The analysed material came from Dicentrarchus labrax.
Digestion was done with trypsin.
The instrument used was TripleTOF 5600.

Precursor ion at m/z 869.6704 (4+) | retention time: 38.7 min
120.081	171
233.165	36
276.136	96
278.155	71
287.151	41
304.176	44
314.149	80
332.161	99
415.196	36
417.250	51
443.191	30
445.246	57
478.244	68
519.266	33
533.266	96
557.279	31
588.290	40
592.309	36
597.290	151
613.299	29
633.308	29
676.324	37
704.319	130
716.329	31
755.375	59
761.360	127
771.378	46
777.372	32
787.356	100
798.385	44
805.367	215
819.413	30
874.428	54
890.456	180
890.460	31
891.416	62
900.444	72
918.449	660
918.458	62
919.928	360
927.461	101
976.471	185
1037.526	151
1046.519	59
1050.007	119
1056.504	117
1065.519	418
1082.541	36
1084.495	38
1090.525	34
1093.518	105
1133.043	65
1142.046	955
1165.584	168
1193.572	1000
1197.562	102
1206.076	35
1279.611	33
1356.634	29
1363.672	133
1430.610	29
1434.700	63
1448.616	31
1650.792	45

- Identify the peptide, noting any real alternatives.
  FRC(pam)PETLFQPSFIGMESAGIHETAYNSIMK
Assignment confidence: almost certain
Other candidates: none in contention

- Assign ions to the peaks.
  1193.572 [b9], 1142.046 [b20++], 918.449 [b7], 1065.519 [b8], 919.928 [y17++], 805.367 [b6], 976.471 [y18++], 890.456 [a7], 120.081 [imm(F)], 1165.584 [a9], 597.290 [b9++], 1037.526 [a8], 1363.672 [y12], 704.319 [b5], 761.360 [y14++], 1050.007 [y19++], 1056.504 [y9], 1093.518 [y20++], 1197.562 [y22-NH3++], 927.461 [y8], 787.356 [b6-H2O], 332.161 [PSF internal], 276.136 [FQ internal], 533.266 [b8++], 314.149 [PSF-H2O internal], 900.444 [b7-H2O], 278.155 [y2], 1133.043 [b20-H2O++], 1434.700 [y13], 891.416 [y16++], 755.375 [y6], 445.246 [PSFI internal], 1650.792 [y15], 304.176 [b2], 287.151 [b2-NH3], 588.290 [b9-H2O++], 1084.495 [y20-H2O++], 676.324 [a5], 592.309 [y5], 1206.076 [y22++], 1279.611 [y23++], 777.372 [a6], 819.413 [b13++], 633.308 [PSFIGM internal]

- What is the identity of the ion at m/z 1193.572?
  The m/z 1193.572 peak is b9, meaning the first 9 residues (FRCPETLFQ), charge 1+.

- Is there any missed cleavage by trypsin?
  Missed cleavages: 1; C-terminal to R2.